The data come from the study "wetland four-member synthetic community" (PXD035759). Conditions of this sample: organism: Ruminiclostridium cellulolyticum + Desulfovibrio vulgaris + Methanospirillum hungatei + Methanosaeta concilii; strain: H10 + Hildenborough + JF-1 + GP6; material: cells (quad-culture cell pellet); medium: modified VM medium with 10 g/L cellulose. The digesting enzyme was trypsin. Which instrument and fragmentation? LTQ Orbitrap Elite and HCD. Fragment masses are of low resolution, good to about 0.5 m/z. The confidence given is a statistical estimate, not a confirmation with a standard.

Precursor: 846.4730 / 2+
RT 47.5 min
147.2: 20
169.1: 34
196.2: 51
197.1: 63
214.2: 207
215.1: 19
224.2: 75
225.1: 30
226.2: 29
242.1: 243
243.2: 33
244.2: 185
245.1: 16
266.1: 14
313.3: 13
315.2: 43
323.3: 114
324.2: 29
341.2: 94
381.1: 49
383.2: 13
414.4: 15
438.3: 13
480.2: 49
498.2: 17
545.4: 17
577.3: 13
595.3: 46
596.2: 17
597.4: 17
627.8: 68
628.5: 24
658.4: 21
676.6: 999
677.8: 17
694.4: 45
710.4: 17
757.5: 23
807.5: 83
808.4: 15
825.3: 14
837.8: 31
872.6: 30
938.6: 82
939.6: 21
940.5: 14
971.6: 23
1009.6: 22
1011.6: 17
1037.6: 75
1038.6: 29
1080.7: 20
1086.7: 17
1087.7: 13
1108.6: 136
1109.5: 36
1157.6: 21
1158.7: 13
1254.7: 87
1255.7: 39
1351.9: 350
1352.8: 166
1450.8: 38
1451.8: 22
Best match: QIVPPADVDVIMVAPK
Match confidence: firm
Alternative assignments: n/a
Modifications: none
Molecular formula: C77H130N18O22S
Precursor error: -0.8 ppm
Share of listed intensity explained: 69%
Bond coverage: 11 of 15
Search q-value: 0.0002
Residues the ladder does not order: Q1-I2, A6-D7, I11-V13
Interpreted peaks: 147.2 (y1 +K), 244.2 (y2 +P), 315.2 (y3 +A), 658.4 (y6 +IMV), 757.5 (y7 +V), 872.6 (y8 +D), 971.6 (y9 +V), 1157.6 (y11 +AD), 1254.7 (y12 +P), 627.8 (y12++), 1351.9 (y13 +P), 676.6 (y13++), 1450.8 (y14 +V), 242.1 (b2 +QI), 341.2 (b3 +V), 438.3 (b4 +P), 224.2 (b2-H2O), 323.3 (b3-H2O), 214.2 (a2), 1158.7 (y11 M+1), 1255.7 (y12 M+1), 1352.8 (y13 M+1), 1451.8 (y14 M+1)